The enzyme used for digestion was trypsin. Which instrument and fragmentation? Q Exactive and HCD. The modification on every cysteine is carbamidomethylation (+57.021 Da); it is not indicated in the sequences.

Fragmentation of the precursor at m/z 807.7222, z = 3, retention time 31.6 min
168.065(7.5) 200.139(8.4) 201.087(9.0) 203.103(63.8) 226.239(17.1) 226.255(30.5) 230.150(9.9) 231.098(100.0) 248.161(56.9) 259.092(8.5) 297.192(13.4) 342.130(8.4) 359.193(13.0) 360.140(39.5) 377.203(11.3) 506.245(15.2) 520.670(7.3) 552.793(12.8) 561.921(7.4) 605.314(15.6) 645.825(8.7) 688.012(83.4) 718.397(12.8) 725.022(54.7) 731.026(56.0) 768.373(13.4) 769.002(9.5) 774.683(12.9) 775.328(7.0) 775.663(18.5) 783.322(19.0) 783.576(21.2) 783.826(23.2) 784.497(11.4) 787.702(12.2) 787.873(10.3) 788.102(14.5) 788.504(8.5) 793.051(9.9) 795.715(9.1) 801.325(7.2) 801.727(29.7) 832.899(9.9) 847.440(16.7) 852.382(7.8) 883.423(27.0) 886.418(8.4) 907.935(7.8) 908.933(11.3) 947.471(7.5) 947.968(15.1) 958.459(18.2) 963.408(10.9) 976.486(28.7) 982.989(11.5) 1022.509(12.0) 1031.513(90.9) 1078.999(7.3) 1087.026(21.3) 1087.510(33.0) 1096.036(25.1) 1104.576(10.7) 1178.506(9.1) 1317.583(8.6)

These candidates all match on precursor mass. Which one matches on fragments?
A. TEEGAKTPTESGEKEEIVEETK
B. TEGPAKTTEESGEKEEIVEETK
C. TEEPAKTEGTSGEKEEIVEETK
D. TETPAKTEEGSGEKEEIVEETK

Result: C, TEEPAKTEGTSGEKEEIVEETK.

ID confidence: very high, 99%
Peak identities:
ion	m/z
b2+	231.10
y19++	1031.51
y19+++	688.01
a2+	203.10
y2+	248.16
y20+++	731.03
b3+	360.14
b20++	1087.51
parent-H2O+++	801.73
y8+	976.49
y16++	883.42
y20++	1096.04
y20-H2O++	1087.03
b18++	958.46
y7+	847.44
y5+	605.31
y4+	506.25
y17++ M+1	947.97
int. PAK	297.19
y14++	768.37
y3-H2O+	359.19
y6+	718.40
y9++	552.79
y19-H2O++	1022.51
y18++	982.99
y3+	377.20
b17++	908.93
y9+	1104.58
b15++	787.87
y2-H2O+	230.15
y15++	832.90
y11++	645.83
b13+	1317.58
int. EE	259.09
b3-H2O+	342.13
b8+	886.42
int. AK	200.14
b16++	852.38
y17++	947.47
b20-NH3++	1079.00